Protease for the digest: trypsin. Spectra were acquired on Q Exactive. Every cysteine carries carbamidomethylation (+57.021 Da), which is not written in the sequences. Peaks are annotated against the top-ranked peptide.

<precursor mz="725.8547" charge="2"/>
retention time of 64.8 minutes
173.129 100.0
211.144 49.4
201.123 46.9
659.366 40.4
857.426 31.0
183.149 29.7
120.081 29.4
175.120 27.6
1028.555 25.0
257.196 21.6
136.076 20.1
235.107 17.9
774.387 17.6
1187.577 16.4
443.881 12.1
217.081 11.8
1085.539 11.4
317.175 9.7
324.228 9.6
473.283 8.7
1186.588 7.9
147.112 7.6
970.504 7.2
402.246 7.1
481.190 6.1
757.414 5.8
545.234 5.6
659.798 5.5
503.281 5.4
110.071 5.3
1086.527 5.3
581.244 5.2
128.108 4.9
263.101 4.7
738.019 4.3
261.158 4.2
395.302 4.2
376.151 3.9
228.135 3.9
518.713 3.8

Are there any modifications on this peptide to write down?
Yes. Modification list: oxidation on M6.

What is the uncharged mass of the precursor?
The m/z less the proton mass (1.00728), all multiplied by 2, is 1449.695 Da.

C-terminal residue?
Arginine, i.e. R.

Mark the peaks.
  175.12 y1
  402.25 y3
  473.28 y4
  659.37 y5
  774.39 y6
  201.12 b2
  857.43 y7-CH4SO
  1085.54 y9-CH4SO
  1186.59 y10-CH4SO
  173.13 a2
  376.15 int. DLM[Oxidation]

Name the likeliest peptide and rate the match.
SITDLM[Oxidation]DWANLR (0.99)

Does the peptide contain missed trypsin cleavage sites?
Count: 0.

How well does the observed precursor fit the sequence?
A theoretical m/z of 725.8534 puts the error at +1.8 ppm.

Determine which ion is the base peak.
mz=173.129; ion=a2; description=the first 2 residues (SI), charge 1+, minus CO